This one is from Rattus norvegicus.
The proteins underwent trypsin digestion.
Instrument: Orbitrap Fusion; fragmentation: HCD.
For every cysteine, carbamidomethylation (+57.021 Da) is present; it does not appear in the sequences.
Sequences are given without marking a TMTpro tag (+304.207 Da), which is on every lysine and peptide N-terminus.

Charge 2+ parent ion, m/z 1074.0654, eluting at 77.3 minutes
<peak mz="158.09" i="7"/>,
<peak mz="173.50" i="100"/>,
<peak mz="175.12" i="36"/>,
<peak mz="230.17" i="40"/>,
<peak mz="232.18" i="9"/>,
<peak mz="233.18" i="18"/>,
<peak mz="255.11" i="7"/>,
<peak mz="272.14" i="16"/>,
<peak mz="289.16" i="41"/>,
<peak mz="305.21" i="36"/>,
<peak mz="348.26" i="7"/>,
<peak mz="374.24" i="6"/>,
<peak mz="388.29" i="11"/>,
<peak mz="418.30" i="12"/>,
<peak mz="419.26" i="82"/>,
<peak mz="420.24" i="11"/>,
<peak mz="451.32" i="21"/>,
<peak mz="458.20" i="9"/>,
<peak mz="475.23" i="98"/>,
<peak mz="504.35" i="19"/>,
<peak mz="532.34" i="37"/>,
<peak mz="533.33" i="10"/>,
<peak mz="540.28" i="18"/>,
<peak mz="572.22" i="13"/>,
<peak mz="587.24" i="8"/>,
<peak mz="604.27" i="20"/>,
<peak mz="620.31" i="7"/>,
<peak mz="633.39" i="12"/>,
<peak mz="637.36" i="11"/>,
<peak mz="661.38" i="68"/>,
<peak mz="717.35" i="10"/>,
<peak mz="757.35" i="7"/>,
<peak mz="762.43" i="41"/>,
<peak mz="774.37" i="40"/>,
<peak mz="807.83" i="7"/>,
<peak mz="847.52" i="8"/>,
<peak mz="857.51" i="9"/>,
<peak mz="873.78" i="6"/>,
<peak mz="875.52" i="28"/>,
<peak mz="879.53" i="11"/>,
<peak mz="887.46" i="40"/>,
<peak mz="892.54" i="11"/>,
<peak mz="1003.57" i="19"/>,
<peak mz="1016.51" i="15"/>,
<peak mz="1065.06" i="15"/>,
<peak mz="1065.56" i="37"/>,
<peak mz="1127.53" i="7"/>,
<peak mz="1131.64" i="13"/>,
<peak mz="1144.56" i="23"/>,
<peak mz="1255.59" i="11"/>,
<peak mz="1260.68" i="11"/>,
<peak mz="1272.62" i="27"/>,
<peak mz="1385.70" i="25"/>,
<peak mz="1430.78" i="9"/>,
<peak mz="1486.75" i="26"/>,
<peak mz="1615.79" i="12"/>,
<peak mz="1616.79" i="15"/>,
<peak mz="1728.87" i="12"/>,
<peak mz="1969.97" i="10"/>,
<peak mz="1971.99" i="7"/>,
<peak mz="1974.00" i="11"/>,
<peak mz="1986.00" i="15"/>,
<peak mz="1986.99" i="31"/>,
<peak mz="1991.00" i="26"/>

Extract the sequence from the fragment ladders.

For the precursor at m/z 1074.0654 in charge state 2+, the neutral mass is 2146.116 Da.

y series, C-terminal end first, starting from the mass of water plus a proton (19.018):
y1 175.12: +156.10 = R
y2 289.16: +114.04 = N
y? 475.23: +186.07 = a gap that could be W, or A + D, or E + G
y? 604.27: +129.04 = E
y? 717.35: +113.08 = L/I
y? 774.37: +57.02 = G
y? 887.46: +113.09 = L/I
y? 1016.51: +129.05 = E
y? 1144.56: +128.05 = Q
y? 1272.62: +128.06 = Q
y? 1385.70: +113.08 = L/I
y? 1486.75: +101.05 = T
y? 1615.79: +129.04 = E
y? 1728.87: +113.08 = L/I
From the final y ion to the full peptide (MH+): 418.25 = N with the terminal +304.21

With a proton (1.007) as the starting point, the b ladder from the N-terminus reads:
b1 419.26: +418.25 = N with the terminal +304.21
b2 532.34: +113.08 = L/I
b3 661.38: +129.04 = E
b4 762.43: +101.05 = T
b5 875.52: +113.09 = L/I
b6 1003.57: +128.05 = Q
b7 1131.64: +128.07 = Q
b8 1260.68: +129.04 = E
b10 1430.78: +170.10 = a gap that could be A + V, or G + L/I

That gives NLETLQQELGLE[186.07]NR; these steps do not settle the rest. Each L may be isoleucine.

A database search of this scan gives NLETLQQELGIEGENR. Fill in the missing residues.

- GE: calculated 186.064, observed 186.07
Its calculated mass is 2146.119 Da, and the precursor gives 2146.116.

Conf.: very strong, 99%
Annotation: 158.09 is y1-NH3, 175.12 is y1, 272.14 is y2-NH3, 289.16 is y2, 305.21 is tag ion, 419.26 is b1, 458.20 is y4-NH3, 475.23 is y4, 504.35 is a2, 532.34 is b2, 587.24 is y5-NH3, 604.27 is y5, 633.39 is a3, 661.38 is b3, 717.35 is y6, 757.35 is y7-NH3, 762.43 is b4, 774.37 is y7, 847.52 is a5, 857.51 is b5-H2O, 875.52 is b5, 887.46 is y8, 1003.57 is b6, 1016.51 is y9, 1065.06 is prec-H2O++, 1065.56 is prec-NH3++, 1127.53 is y10-NH3, 1131.64 is b7, 1144.56 is y10, 1255.59 is y11-NH3, 1260.68 is b8, 1272.62 is y11, 1385.70 is y12, 1430.78 is b10, 1486.75 is y13, 1615.79 is y14, 1616.79 is y14 M+1, 1728.87 is y15